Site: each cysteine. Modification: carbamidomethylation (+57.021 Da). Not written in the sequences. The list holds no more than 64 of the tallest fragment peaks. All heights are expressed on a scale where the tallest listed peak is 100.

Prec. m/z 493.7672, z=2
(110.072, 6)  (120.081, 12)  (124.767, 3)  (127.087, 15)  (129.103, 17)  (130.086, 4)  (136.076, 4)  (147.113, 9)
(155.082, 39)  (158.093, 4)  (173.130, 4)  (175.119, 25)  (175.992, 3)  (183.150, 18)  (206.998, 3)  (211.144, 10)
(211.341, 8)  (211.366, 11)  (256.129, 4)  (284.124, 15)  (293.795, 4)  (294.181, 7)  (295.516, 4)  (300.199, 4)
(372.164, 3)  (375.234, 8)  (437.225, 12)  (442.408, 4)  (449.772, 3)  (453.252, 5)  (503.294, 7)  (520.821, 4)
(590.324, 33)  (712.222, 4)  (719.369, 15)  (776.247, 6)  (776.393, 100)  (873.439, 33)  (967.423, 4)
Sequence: LPGESQTVR
Probability: 0.99
Modified residues: none
Error: +0.6 ppm
Cleavages seen: 7 of 8
Protein's organism: Cupriavidus necator
Measured neutral mass: 985.520 Da
Order taken from the database: T7-V8
Peak assignments:
(110.072, 6) [?]  (120.081, 12) [?]  (124.767, 3) [?]  (127.087, 15) [int PG-CO]  (129.103, 17) [?]  (130.086, 4) [?]  (136.076, 4) [?]  (147.113, 9) [?]
(155.082, 39) [int PG]  (158.093, 4) [y1-NH3]  (173.130, 4) [?]  (175.119, 25) [y1]  (175.992, 3) [?]  (183.150, 18) [a2]  (206.998, 3) [?]  (211.144, 10) [b2]
(211.341, 8) [?]  (211.366, 11) [?]  (256.129, 4) [?]  (284.124, 15) [int PGE]  (293.795, 4) [?]  (294.181, 7) [?]  (295.516, 4) [?]  (300.199, 4) [?]
(372.164, 3) [?]  (375.234, 8) [y3]  (437.225, 12) [y8^2+]  (442.408, 4) [?]  (449.772, 3) [?]  (453.252, 5) [?]  (503.294, 7) [y4]  (520.821, 4) [?]
(590.324, 33) [y5]  (712.222, 4) [?]  (719.369, 15) [y6]  (776.247, 6) [?]  (776.393, 100) [y7]  (873.439, 33) [y8]  (967.423, 4) [?]

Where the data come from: Sample from Cupriavidus necator H16. Conditions of this sample: strain: Re2058/pCB113 (derived from H16); material: promoter pull-down eluate from crude protein extract; medium: mineral salts medium with canola oil and urea; treatment: promoter DNA pull-down. Peptides were produced with trypsin as the protease. Instrument of acquisition: Q Exactive HF. Fragments with a clear isotope pattern were recalculated as singly charged ions.